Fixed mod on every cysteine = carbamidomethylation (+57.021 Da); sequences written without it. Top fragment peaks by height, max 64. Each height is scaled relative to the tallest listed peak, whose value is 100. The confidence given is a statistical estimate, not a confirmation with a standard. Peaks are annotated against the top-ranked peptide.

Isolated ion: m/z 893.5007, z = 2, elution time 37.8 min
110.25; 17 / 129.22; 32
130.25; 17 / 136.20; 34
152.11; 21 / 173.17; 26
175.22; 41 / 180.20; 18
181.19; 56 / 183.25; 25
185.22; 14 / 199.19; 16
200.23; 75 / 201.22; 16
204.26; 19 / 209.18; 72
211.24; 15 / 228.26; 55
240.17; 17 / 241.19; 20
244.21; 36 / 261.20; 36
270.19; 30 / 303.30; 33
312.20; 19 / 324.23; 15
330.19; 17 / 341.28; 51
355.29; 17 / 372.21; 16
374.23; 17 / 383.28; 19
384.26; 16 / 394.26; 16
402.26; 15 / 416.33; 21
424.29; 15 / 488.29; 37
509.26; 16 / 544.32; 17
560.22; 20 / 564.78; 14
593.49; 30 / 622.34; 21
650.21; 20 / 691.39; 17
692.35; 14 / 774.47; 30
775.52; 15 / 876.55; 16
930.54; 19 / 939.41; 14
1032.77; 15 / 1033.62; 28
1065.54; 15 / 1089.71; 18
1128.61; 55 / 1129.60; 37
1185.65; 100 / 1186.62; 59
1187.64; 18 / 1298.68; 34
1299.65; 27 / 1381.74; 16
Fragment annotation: 175.22 is y1 +R, 774.47 is y7, 930.54 is y9 +GV, 1128.61 is y11 +PT, 564.78 is y11 2+, 1185.65 is y12 +G, 593.49 is y12 2+, 341.28 is b3 +NIL, 211.24 is b2-NH3, 324.23 is b3-NH3, 200.23 is a2, 228.26 is b2 or y2-H2O, 488.29 is y4 or b4, 1298.68 is y13 or b13, 775.52 is y7 isotope, 1129.60 is y11 isotope, 1186.62 is y12 isotope
Proposed sequence: NILM(+15.99)IGPTGVGKTEIAR (0.99)
Mods: oxidation on M4
Theoretical neutral mass: 1784.9819 Da
Precursor mass error: +2.8 ppm
Share of listed intensity explained: 40%
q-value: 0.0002
Source protein: ATP-dependent protease ATPase subunit HslU (hslU, P0A6H6)
Species: Escherichia coli

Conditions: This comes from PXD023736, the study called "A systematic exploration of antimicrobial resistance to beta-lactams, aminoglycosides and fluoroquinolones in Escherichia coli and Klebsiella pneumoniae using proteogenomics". In terms of species, the sample is from Escherichia coli. Sample details: material: cell pellet; medium: Mueller-Hinton II broth; time: overnight culture. Proteins were cut into peptides with trypsin. The spectra come from Orbitrap Fusion Lumos, and fragmentation was by HCD. Low-resolution MS/MS; allow 0.5 m/z on fragment masses.